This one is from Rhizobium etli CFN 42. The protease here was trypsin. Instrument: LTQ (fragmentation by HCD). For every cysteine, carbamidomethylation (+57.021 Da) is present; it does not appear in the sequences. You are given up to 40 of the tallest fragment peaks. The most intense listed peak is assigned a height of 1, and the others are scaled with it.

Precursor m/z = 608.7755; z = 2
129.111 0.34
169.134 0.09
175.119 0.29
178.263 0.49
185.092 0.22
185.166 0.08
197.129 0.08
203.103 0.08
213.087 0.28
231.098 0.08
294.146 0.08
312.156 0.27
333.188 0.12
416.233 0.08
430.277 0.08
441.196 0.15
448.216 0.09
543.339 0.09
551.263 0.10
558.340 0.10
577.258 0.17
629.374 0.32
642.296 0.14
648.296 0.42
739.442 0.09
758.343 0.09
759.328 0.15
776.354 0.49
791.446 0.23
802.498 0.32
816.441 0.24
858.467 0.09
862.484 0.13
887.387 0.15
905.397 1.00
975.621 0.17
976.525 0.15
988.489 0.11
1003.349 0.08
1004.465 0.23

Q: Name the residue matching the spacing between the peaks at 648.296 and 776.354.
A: Gap: 128.058 | Match: glutamine (Q) | Residue mass: 128.059

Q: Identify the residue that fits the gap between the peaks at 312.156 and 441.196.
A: Observed 129.040, residue mass 129.043, matched to glutamate (E).

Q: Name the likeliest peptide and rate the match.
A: DPVEQAEDSAR
Est. probability: 99%
Other possibilities: -

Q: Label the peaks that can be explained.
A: internal-PV-CO 169.134; y1 175.119; a2 185.092; internal-PV 197.129; b2 213.087; b3-H2O 294.146; b3 312.156; y3 333.188; b4 441.196; y4 448.216; y10^2+ 551.263; y5 577.258; y6 648.296; y7-H2O 758.343; y7-NH3 759.328; y7 776.354; y8-H2O 887.387; y8 905.397; y9 1004.465

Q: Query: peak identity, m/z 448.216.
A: m/z 448.216 is y4: the last 4 residues (DSAR), charge 1+.

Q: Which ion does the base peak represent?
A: Assignment for m/z 905.397: y8, i.e. the last 8 residues (EQAEDSAR), charge 1+.

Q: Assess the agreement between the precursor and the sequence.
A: The calculated value is m/z 608.7757, and the resulting error is -0.3 ppm.

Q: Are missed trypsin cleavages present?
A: None present.